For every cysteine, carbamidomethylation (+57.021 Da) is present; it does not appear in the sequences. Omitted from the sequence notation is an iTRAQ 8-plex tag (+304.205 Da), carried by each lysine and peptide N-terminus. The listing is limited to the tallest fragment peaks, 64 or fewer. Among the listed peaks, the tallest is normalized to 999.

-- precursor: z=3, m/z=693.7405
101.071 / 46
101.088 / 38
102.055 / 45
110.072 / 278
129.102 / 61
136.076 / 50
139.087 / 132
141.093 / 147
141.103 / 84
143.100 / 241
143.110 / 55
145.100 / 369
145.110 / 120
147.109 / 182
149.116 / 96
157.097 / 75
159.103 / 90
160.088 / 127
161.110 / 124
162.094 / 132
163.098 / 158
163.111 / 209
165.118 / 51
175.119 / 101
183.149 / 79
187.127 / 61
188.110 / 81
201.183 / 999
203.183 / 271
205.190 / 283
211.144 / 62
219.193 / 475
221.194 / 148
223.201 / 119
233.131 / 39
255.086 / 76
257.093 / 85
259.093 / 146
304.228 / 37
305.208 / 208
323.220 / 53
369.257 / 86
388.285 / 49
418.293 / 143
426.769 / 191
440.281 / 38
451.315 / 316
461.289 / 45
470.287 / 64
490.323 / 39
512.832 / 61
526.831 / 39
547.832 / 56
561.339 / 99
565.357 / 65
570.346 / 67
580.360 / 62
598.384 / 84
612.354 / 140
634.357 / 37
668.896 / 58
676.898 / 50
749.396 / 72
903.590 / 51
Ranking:
#1 KDSLSVNEFK (prob. 90%)
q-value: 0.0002 | Protein match: Protein S100-A13 (S100A13, Q99584) | Residues: 30-39
Labelled peaks: 102.06 is imm. E, 305.21 is intact tag, 369.26 is b1 2+, 426.77 is b2 2+, 451.32 is y1, 470.29 is b3 2+, 526.83 is b4 2+, 561.34 is b5-H2O 2+, 570.35 is b5 2+, 598.38 is y2, 676.90 is b7 2+

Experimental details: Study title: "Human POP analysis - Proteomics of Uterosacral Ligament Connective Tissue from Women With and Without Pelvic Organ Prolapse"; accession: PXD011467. The biological material was derived from Homo sapiens. Conditions of this sample: material: uterosacral ligament connective tissue. Digestion protease: trypsin. Instrument | Q Exactive.